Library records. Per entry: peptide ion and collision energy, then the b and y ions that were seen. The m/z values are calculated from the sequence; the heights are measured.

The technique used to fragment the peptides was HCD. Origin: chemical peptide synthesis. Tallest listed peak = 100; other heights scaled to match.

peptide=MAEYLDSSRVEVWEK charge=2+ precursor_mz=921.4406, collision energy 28
> 147.11|41 = y1
> 203.08|43 = b2
> 276.16|68 = y2
> 332.13|68 = b3
> 462.23|100 = y3
> 495.19|27 = b4
> 560.29|11 = y9^2
> 561.30|39 = y4
> 641.29|16 = b11^2
> 690.35|9 = y5
> 690.83|12 = b12^2
> 755.88|41 = y12^2
> 789.41|10 = y6
> 820.40|23 = y13^2
> 848.39|11 = b14^2
> 855.92|16 = y14^2
> 1053.47|12 = b9
> 1119.58|41 = y9
> 1152.54|11 = b10
> 1234.61|48 = y10
> 1281.58|53 = b11
> 1347.69|41 = y11
> 1380.65|83 = b12
> 1510.75|13 = y12
> 1566.73|48 = b13
> 1695.77|55 = b14

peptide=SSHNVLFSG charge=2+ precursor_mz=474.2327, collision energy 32
> 163.07|98 = y2
> 263.12|1 = b5^2
> 310.14|9 = y3
> 312.13|14 = b3
> 319.67|2 = b6^2
> 426.17|58 = b4
> 525.24|100 = b5
> 638.33|64 = b6
> 785.39|12 = b7

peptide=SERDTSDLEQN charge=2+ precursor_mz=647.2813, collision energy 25
> 133.06|11 = y1
> 217.08|5 = b2
> 261.12|29 = y2
> 390.16|8 = y3
> 396.16|3 = b7^2
> 452.70|14 = b8^2
> 488.21|3 = b4
> 517.23|38 = b9^2
> 581.25|19 = b10^2
> 589.26|6 = b5
> 676.29|10 = b6
> 791.32|51 = b7
> 904.40|88 = b8
> 921.38|3 = y8
> 1033.44|100 = b9
> 1161.50|10 = b10

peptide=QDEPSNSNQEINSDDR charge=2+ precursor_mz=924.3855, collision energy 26
> 175.12|8 = y1
> 244.09|16 = b2
> 290.15|14 = y2
> 373.14|32 = b3
> 405.17|7 = y3
> 492.20|17 = y4
> 557.22|2 = b5
> 606.25|55 = y5
> 646.28|2 = y11^2
> 671.26|2 = b6
> 719.33|26 = y6
> 738.32|100 = y13^2
> 758.30|2 = b7
> 802.84|11 = y14^2
> 848.37|23 = y7
> 872.34|5 = b8
> 976.43|11 = y8
> 1000.40|1 = b9
> 1090.48|16 = y9
> 1129.44|5 = b10
> 1177.51|23 = y10
> 1242.52|6 = b11
> 1291.55|8 = y11
> 1378.58|6 = y12
> 1475.64|28 = y13

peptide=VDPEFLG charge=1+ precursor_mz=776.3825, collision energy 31
> 189.12|7 = y2
> 215.10|11 = b2
> 312.16|13 = b3
> 336.19|28 = y3
> 441.20|54 = b4
> 562.29|100 = y5
> 588.27|81 = b5
> 677.31|4 = y6
> 701.35|30 = b6

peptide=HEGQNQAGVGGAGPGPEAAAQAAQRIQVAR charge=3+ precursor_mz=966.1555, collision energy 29
> 267.11|62 = b2
> 452.19|12 = b4
> 677.39|12 = y13^2
> 694.29|25 = b6
> 765.33|25 = b7
> 867.47|25 = y17^2
> 895.98|38 = y18^2
> 921.42|25 = b9
> 988.52|100 = y21^2
> 1038.06|12 = y22^2
> 1066.57|75 = y23^2
> 1102.09|38 = y24^2
> 1166.12|12 = y25^2
> 1223.14|25 = y26^2
> 1315.68|62 = y28^2
> 1380.20|12 = y29^2

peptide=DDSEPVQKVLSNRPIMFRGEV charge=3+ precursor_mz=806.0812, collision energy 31
> 231.06|21 = b2
> 318.09|15 = b3
> 447.14|7 = b4
> 460.25|5 = y4
> 544.19|4 = b5
> 552.80|5 = y9^2
> 643.26|6 = b6
> 653.34|18 = y11^2
> 709.88|43 = y12^2
> 759.42|67 = y13^2
> 823.46|63 = y14^2
> 887.49|64 = y15^2
> 937.03|19 = y16^2
> 985.55|100 = y17^2
> 1050.08|5 = y18^2

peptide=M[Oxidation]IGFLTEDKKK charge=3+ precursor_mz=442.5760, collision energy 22
> 147.11|7 = y1
> 202.15|6 = y3^2
> 259.67|8 = y4^2
> 261.13|19 = b2
> 275.21|2 = y2
> 318.15|2 = b3
> 324.19|2 = y5^2
> 374.71|17 = y6^2
> 403.30|3 = y3
> 431.26|11 = y7^2
> 465.22|3 = b4
> 504.79|6 = y8^2
> 518.33|3 = y4
> 533.30|100 = y9^2
> 578.30|2 = b5
> 589.84|13 = y10^2
> 647.37|4 = y5
> 748.42|4 = y6
> 861.50|1 = y7

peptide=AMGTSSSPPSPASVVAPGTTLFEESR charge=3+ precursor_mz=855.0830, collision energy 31
> 175.12|11 = y1
> 203.08|5 = b2
> 260.11|3 = b3
> 262.15|11 = y2
> 361.15|3 = b4
> 391.19|5 = y3
> 520.24|3 = y4
> 568.78|26 = y10^2
> 622.25|7 = b7
> 667.30|17 = y5
> 780.39|12 = y6
> 881.44|12 = y7
> 903.39|9 = b10
> 971.50|12 = y19^2
> 982.48|6 = y8
> 1039.51|16 = y9
> 1071.48|6 = b12
> 1136.56|100 = y10
> 1158.51|8 = b13
> 1207.60|29 = y11
> 1257.58|6 = b14
> 1306.66|12 = y12
> 1427.68|4 = b16

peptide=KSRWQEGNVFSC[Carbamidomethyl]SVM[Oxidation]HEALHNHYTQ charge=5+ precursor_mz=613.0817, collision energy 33
> 147.08|100 = y1
> 216.13|1 = b2
> 248.12|17 = y2
> 279.66|1 = b4^2
> 400.18|2 = y6^2
> 408.21|4 = b6^2
> 411.19|2 = y3
> 436.72|5 = b7^2
> 440.55|4 = b11^3
> 456.72|2 = y7^2
> 493.74|43 = b8^2
> 543.28|57 = b9^2
> 548.25|3 = y4
> 616.81|12 = b10^2
> 625.29|4 = y10^2
> 660.33|7 = b11^2
> 662.29|3 = y5
> 698.81|5 = y11^2
> 717.32|2 = b18^3
> 740.34|3 = b12^2
> 748.34|3 = y12^2
> 783.86|5 = b13^2
> 791.86|6 = y13^2
> 799.35|3 = y6
> 815.42|2 = b6
> 838.72|2 = b21^3
> 871.87|3 = y14^2
> 884.40|3 = b22^3
> 915.39|5 = y15^2
> 983.47|2 = y8
> 986.48|5 = b8
> 1085.55|2 = b9